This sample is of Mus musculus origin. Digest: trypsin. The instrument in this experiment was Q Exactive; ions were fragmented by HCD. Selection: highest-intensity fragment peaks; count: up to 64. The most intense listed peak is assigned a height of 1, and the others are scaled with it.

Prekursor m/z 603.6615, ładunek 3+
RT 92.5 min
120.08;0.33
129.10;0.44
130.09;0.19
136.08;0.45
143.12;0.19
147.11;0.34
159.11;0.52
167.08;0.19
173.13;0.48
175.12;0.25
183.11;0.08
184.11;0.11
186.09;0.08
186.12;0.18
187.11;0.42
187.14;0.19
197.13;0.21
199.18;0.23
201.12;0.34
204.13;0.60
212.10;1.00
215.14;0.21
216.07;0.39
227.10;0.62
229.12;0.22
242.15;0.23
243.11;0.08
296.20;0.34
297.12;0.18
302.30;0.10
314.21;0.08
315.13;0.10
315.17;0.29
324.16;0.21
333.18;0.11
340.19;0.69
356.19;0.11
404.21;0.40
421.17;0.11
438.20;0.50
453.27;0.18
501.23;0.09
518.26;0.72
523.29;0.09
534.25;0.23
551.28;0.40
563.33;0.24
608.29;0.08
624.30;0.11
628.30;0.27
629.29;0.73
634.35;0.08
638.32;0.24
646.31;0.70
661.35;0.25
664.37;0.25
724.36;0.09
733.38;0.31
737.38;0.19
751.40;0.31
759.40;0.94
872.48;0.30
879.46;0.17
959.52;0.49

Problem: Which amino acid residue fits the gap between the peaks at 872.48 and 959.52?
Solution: The gap equals 87.04 and corresponds to serine (S), which has a residue mass of 87.03.

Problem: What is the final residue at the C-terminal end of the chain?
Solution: Lysine, symbol K.

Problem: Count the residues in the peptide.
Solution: The peptide has 17 residues.

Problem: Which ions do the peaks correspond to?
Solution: 147.11 [y1] | 204.13 [y2] | 333.18 [y3] | 404.21 [y4] | 518.26 [y5] | 646.31 [y6] | 759.40 [y7] | 872.48 [y8] | 959.52 [y9] | 187.11 [b2] | 624.30 [b6] | 737.38 [b7] | 129.10 [y1-H2O] | 130.09 [y1-NH3] | 186.12 [y2-H2O] | 315.17 [y3-H2O] | 501.23 [y5-NH3] | 628.30 [y6-H2O] | 629.29 [y6-NH3] | 159.11 [a2] | 296.20 [int LLS-H2O] | 297.12 [int NAE-H2O] | 314.21 [int LLS] | 315.13 [int NAE] | 340.19 [int PEL] | 356.19 [int LQN] | 438.20 [int PNPE] | 453.27 [int PELL] | 551.28 [int PNPEL] | 664.37 [int PNPELL]

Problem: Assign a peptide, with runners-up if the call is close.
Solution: VSPNPELLSLLQNAEGK - almost certain, 99%

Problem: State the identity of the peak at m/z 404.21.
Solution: m/z 404.21 is y4: the last 4 residues (AEGK), charge 1+.

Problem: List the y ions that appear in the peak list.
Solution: y1, y2, y3, y4, y5, y6, y7, y8 and y9.

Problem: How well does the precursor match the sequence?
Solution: With a calculated m/z of 603.6633, the error comes to -2.9 ppm.

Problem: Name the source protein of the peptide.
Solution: Synaptopodin-2 (Synpo2, Q91YE8), residues 696 to 712.